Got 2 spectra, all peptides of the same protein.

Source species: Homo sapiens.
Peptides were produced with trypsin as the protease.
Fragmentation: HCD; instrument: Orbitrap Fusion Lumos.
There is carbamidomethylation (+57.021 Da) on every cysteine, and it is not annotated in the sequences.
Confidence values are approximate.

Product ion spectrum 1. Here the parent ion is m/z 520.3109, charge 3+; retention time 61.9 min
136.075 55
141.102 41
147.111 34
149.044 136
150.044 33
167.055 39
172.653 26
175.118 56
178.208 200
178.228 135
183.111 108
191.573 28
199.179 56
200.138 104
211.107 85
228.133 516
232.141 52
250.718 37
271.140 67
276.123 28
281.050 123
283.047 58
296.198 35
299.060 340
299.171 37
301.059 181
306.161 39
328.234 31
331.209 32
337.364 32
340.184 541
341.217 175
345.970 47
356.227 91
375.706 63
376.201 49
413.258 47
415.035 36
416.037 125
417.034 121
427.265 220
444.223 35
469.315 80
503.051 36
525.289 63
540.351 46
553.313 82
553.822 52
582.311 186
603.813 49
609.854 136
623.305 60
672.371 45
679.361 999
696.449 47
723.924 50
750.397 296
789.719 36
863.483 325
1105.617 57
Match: LNILK(gg)LAPGGHVGR
P(correct): 0.99
What each peak is: 175.118 [y1]; 200.138 [a2]; 211.107 [b2-NH3]; 228.133 [b2]; 232.141 [y2]; 328.234 [internal LK(gg)-CO]; 331.209 [y3]; 340.184 [y7 2+]; 341.217 [b3]; 356.227 [internal LK(gg)]; 375.706 [y8 2+]; 427.265 [internal K(gg)LA]; 469.315 [internal ILK(gg)]; 525.289 [y5]; 540.351 [internal LK(gg)LA]; 553.313 [y10 2+]; 582.311 [y6]; 609.854 [y11 2+]; 679.361 [y7]; 750.397 [y8]; 863.483 [y9]; 1105.617 [y10]

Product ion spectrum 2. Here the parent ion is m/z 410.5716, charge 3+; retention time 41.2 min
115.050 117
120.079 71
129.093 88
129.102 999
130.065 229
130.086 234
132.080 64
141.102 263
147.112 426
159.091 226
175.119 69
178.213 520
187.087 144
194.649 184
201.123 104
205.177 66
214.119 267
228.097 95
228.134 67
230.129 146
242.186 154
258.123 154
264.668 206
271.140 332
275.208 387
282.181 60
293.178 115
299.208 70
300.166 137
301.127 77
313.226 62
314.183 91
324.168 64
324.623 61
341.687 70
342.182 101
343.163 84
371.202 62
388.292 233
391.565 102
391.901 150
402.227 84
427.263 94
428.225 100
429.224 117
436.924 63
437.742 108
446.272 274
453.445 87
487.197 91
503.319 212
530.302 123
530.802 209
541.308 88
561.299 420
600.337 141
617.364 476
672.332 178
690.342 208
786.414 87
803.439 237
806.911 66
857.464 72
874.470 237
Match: LK(gg)AWNDIKK
P(correct): 0.99
What each peak is: 129.102 [y1-H2O]; 130.086 [y1-NH3]; 147.112 [y1]; 159.091 [immonium W]; 194.649 [y3 2+]; 275.208 [y2]; 343.163 [internal NDI]; 388.292 [y3]; 402.227 [y6 2+]; 427.263 [b3]; 429.224 [y7-NH3 2+]; 437.742 [y7 2+]; 487.197 [internal AWND]; 503.319 [y4]; 600.337 [y5-NH3]; 617.364 [y5]; 786.414 [y6-NH3]; 803.439 [y6]; 857.464 [y7-NH3]; 874.470 [y7]

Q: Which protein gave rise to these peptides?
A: Large ribosomal subunit protein uL4 (RPL4, P36578).

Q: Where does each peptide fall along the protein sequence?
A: LKAWNDIKK (174-182), LNILKLAPGGHVGR (235-248).

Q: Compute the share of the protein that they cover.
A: The sequence coverage is 23 of 427 residues, equal to 5%.